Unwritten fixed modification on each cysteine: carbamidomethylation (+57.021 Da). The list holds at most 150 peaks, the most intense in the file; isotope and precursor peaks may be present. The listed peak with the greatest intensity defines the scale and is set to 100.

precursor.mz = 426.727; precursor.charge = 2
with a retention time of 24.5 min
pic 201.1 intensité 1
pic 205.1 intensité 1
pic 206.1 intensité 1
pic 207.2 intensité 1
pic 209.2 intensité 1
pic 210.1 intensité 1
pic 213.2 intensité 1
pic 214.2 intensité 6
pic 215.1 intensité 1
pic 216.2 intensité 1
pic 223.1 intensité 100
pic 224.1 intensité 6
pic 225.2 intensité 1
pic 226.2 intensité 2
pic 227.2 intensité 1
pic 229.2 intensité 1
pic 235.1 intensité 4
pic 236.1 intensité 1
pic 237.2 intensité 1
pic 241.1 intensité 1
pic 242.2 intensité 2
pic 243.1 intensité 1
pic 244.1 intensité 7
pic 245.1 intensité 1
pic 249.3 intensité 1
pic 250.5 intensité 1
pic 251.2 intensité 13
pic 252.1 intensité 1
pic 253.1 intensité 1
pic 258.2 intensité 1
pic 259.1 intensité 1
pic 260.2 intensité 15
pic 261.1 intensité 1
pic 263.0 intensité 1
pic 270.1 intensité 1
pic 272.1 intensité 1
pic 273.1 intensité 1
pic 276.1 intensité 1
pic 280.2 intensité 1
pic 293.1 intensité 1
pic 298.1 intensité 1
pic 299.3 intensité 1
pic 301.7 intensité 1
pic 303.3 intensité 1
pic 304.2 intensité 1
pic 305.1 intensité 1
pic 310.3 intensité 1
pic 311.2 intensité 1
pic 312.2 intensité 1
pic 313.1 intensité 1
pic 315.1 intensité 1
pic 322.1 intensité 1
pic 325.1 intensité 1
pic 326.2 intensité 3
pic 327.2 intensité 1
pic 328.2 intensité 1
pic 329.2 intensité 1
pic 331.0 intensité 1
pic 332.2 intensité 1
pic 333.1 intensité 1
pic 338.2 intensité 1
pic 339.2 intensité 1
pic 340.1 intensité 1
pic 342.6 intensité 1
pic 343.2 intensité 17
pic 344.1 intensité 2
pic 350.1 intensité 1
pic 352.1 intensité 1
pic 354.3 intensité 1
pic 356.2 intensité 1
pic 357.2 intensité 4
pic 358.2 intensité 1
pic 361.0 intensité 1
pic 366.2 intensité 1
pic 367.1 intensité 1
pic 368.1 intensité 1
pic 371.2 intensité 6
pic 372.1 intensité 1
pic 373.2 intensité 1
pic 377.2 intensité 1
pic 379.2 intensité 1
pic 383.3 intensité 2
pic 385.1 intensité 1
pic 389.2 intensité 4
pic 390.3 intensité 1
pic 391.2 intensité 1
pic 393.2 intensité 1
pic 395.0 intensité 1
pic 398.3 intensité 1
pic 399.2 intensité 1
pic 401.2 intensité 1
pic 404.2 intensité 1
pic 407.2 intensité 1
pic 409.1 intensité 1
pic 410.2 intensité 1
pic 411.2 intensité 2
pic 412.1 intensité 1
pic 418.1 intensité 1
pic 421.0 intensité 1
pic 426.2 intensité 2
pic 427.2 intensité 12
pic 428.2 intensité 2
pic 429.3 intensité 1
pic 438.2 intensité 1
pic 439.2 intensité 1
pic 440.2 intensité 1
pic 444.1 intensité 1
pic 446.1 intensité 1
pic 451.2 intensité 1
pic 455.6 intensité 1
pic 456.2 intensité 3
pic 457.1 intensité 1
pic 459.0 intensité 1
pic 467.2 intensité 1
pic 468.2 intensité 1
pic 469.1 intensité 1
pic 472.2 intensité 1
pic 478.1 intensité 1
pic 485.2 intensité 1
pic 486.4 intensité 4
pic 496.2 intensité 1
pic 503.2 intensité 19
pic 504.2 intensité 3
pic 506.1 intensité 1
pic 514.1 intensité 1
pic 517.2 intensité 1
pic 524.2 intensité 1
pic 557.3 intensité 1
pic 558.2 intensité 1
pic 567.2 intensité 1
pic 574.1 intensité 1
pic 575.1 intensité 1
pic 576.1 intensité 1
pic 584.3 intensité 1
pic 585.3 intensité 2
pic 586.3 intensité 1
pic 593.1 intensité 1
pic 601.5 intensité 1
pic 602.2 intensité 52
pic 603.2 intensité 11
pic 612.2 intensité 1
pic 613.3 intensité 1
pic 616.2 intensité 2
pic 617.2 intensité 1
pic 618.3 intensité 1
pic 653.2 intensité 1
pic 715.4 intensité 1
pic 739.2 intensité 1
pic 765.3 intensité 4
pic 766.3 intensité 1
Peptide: SYVNELK - 0.98
Modified residues: none
Formula: C38H61N9O13
Intensity explained: 61%
Bond coverage: 5 of 6
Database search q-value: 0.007
Organism: Bacillus subtilis
Neutral mass: 851.439 Da
Annotation:
- 223.1: a2
- 602.2: y5
- 503.2: y4
- 260.2: y2
- 251.2: b2
- 603.2: y5 isotope
- 371.2: y3-H2O
- 765.3: y6
- 389.2: y3
- 504.2: y4 isotope
- 766.3: y6 isotope
- 372.1: y3-H2O isotope
- 390.3: y3 isotope

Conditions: The origin of the sample is Bacillus subtilis subsp. subtilis NCIB 3610 = ATCC 6051 = DSM 10. Recorded for this sample: strain: NCIB 3610; material: pellicle biofilm cells; time: 32 h. enzyme=trypsin. Precursor fragmentation: HCD. Fragment masses are of low resolution, good to about 0.5 m/z.